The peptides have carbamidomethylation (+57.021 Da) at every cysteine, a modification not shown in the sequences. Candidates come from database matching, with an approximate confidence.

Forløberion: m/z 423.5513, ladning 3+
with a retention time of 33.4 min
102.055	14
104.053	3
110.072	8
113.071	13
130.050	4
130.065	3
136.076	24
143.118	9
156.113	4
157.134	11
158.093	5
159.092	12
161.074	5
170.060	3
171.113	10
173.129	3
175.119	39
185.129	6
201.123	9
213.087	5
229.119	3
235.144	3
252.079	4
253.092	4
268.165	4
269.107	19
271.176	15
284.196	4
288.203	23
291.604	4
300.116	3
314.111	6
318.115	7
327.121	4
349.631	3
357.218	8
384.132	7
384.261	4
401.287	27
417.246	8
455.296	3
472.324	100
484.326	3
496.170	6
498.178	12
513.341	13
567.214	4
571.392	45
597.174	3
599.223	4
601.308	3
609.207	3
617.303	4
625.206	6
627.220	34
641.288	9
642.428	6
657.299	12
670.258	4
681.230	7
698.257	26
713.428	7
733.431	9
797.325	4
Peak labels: Imm-E at 102.055; Imm-M at 104.053; Imm-H at 110.072; int(AV-CO) at 143.118; int(AL-CO) at 157.134; y1-NH3 at 158.093; int(AV) at 171.113; y1 at 175.119; int(AL) at 185.129; int(HD) at 253.092; b2 at 269.107; y2-NH3 at 271.176; int(VAL) at 284.196; y2 at 288.203; b5(2+) at 314.111; b6(2+) at 349.631; b3 at 384.132; y3-NH3 at 384.261; y3 at 401.287; y4-NH3 at 455.296; y4 at 472.324; b4 at 498.178; y5 at 571.392; a5 at 599.223; b5-H2O at 609.207; b5 at 627.220; y6 at 642.428; a6 at 670.258; b6-NH3 at 681.230; b6 at 698.257; b7 at 797.325
Leading candidate: MHDNEAVALLR [99%]
Mods: none
Theoretical neutral mass: 1267.6343 Da
Matched intensity: 68%
Cleavages seen: 9 of 10
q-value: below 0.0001
Order not fixed by the main ion series: M1-H2

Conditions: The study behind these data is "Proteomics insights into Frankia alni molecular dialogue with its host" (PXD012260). Organism of origin: Frankia alni ACN14a. Sample details: strain: ACN14a. Proteolytic enzyme: trypsin. The mass spectrometer used for acquisition was Q Exactive.